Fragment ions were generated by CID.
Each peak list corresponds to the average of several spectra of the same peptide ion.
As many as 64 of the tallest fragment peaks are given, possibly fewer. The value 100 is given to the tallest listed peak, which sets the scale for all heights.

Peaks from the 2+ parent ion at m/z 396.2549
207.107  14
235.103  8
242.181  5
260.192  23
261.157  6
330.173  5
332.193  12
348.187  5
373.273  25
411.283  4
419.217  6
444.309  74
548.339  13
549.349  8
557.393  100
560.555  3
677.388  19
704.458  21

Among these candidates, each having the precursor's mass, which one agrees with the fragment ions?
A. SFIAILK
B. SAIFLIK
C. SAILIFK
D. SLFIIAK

Option A, SFIAILK. b and y ion matches: 8 for A, 4 for B, 1 for C and 3 for D.

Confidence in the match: 99%
Peak annotations: 207.107 [a2], 235.103 [b2], 242.181 [y2-H2O], 260.192 [y2], 261.157 [internal FI], 330.173 [b3-H2O], 332.193 [internal FIA], 348.187 [b3], 373.273 [y3], 411.283 [internal IAIL], 419.217 [b4], 444.309 [y4], 557.393 [y5], 704.458 [y6]